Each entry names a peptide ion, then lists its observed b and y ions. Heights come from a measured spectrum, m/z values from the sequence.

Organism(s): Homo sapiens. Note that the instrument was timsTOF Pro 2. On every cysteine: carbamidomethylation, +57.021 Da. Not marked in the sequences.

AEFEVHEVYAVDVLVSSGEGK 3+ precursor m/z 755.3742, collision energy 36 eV
{695.320, 999} [b12^2+] {663.331, 970} [y7] {1274.605, 875} [b11] {941.436, 837} [b8] {1175.537, 761} [b10]
{744.854, 704} [b13^2+] {564.262, 504} [y6] {776.399, 380} [y15^2+] {1389.632, 380} [b12] {776.415, 361} [y8]
{966.473, 323} [b18^2+] {1104.500, 190} [b9]

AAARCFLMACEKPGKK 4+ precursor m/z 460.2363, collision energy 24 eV
{459.247, 999} [y8^2+] {524.768, 924} [y9^2+] {429.282, 745} [y4] {686.420, 722} [y6] {423.729, 704} [y7^2+]
{846.450, 578} [y7] {581.310, 537} [y10^2+] {790.403, 537} [b7] {917.487, 537} [y8] {677.319, 479} [b6]
{1048.528, 352} [y9] {530.250, 335} [b5] {557.377, 300} [y5] {921.443, 167} [b8]

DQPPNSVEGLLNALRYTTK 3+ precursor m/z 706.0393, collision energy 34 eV
{341.146, 999} [b3] {668.373, 852} [y5] {888.486, 782} [y16^2+] {483.772, 734} [y8^2+] {689.888, 643} [y12^2+]
{244.093, 636} [b2] {782.938, 622} [y14^2+] {937.013, 608} [y17^2+] {839.960, 573} [y15^2+] {966.537, 510} [y8]
{248.160, 447} [y2] {985.503, 405} [b18^2+] {867.384, 175} [b8] {1079.621, 84} [y9]

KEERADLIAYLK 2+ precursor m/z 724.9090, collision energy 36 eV
{260.197, 999} [y2] {494.297, 860} [y4] {1189.621, 672} [b10] {955.521, 593} [b8] {720.465, 569} [y6]
{423.260, 557} [y3] {1302.705, 545} [b11] {729.353, 509} [b6] {906.529, 472} [y8] {842.437, 466} [b7]
{1320.716, 442} [y11] {1026.558, 291} [b9] {1191.673, 121} [y10]

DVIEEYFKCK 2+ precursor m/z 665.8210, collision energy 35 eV
{457.229, 999} [b4] {1116.539, 921} [y8] {874.413, 713} [y6] {582.307, 674} [y4] {215.103, 604} [b2]
{749.335, 604} [b6] {1003.455, 542} [y7] {1184.529, 534} [b9] {328.187, 511} [b3] {435.238, 496} [y3]
{586.272, 488} [b5] {307.143, 480} [y2] {745.370, 372} [y5]

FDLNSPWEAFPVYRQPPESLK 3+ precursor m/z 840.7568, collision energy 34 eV
{490.230, 999} [b4] {972.504, 538} [y16^2+] {657.364, 504} [y11^2+] {1016.020, 409} [y17^2+] {730.898, 402} [y12^2+]
{1117.600, 402} [y9] {263.103, 382} [b2] {1073.042, 382} [y18^2+] {766.417, 369} [y13^2+] {1129.584, 359} [y19^2+]
{577.262, 353} [b5] {670.377, 303} [y6] {1187.097, 274} [y20^2+] {376.187, 264} [b3] {923.978, 241} [y15^2+]
{860.394, 234} [b7] {1187.579, 234} [b20^2+] {573.324, 204} [y5] {674.314, 175} [b6] {830.938, 162} [y14^2+]
{1060.473, 162} [b9] {989.436, 122} [b8] {798.436, 102} [y7] {1660.869, 76} [y14] {1207.542, 69} [b10]
{1313.721, 30} [y11]